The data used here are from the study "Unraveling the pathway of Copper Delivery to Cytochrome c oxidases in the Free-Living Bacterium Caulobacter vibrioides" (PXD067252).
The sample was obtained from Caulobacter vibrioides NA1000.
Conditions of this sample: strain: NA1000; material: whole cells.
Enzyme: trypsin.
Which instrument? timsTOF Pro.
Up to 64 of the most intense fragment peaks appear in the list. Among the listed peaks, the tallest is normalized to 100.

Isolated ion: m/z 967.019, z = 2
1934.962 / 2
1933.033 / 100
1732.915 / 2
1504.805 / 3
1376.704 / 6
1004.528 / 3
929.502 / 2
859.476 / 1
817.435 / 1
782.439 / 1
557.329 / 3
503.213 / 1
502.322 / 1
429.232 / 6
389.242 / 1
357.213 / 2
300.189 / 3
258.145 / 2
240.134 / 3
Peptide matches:
- SLVEKPGAFPEFEIELK [near certain]
From protein: Small ribosomal subunit protein uS8 (rpsH, B8H4E8)
Species: Caulobacter vibrioides
Fragment assignments: 1933.033 (p), 1376.704 (y12), 429.232 (b4), 557.329 (b5), 300.189 (b3), 1504.805 (y13), 1004.528 (y8), 1732.915 (y15), 929.502 (b9), 357.213 (internal VEK), 782.439 (b8), 817.435 (y14++), 389.242 (y3), 502.322 (y4), 503.213 (internal PEFE)